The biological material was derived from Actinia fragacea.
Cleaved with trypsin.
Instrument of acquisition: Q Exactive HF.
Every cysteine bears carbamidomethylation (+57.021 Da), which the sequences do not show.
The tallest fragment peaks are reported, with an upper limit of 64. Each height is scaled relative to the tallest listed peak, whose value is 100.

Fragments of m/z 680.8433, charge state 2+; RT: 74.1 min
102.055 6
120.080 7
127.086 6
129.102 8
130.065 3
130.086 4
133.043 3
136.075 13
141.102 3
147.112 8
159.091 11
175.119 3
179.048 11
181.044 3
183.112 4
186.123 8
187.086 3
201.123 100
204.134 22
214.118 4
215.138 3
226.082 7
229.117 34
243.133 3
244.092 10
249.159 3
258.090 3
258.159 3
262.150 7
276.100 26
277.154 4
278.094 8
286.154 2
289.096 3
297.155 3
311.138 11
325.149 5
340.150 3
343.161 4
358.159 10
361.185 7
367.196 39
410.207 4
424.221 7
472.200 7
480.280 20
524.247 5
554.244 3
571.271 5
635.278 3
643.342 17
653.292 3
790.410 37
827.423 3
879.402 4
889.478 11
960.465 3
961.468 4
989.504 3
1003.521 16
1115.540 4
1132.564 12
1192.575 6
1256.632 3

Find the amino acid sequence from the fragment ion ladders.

A precursor at m/z 680.8433 with charge 2+ means a neutral mass of 1359.672 Da.

Reading the y ions from the C-terminus, with water plus a proton (19.018) as the start:
y1 147.112: +128.094 = K
y2 204.134: +57.022 = G
y3 367.196: +163.062 = Y
y4 480.280: +113.084 = L/I
y5 643.342: +163.062 = Y
y6 790.410: +147.068 = F
y7 889.478: +99.068 = V
y8 1003.521: +114.043 = N
y9 1132.564: +129.043 = E
From: last y ion; to: whole peptide (MH+); difference: 228.12 = possibly D + L/I, or E + V

b series, N-terminal residue first, counted from a proton (1.007):
b2 229.117: +228.110 = possibly D + L/I, or E + V, or M + P
b3 358.159: +129.042 = E
b4 472.200: +114.041 = N
b5 571.271: +99.071 = V

From these steps alone: [228.110]ENVFYLYGK. L = Leu or Ile.

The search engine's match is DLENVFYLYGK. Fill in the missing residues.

The gap of 228.110 is DL, calculated 228.111.
Total: 1359.671 Da calculated, 1359.672 Da from the precursor.

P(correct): 0.99
Interpreted peaks: 102.055 imm E; 120.080 imm F; 129.102 y1-H2O; 130.086 y1-NH3; 136.075 imm Y; 147.112 y1; 186.123 y2-H2O; 201.123 a2; 204.134 y2; 214.118 internal NV; 215.138 internal LE-CO; 226.082 internal EN-H2O; 229.117 b2; 243.133 internal LE; 244.092 internal EN; 249.159 internal YL-CO; 277.154 internal YL; 311.138 internal FY; 325.149 internal ENV-H2O; 340.150 b3-H2O; 343.161 internal ENV; 358.159 b3; 361.185 internal NVF; 367.196 y3; 410.207 internal VFY; 424.221 internal FYL; 472.200 b4; 480.280 y4; 524.247 internal NVFY; 554.244 b5-NH3; 571.271 b5; 643.342 y5; 790.410 y6; 889.478 y7; 1003.521 y8; 1115.540 y9-NH3; 1132.564 y9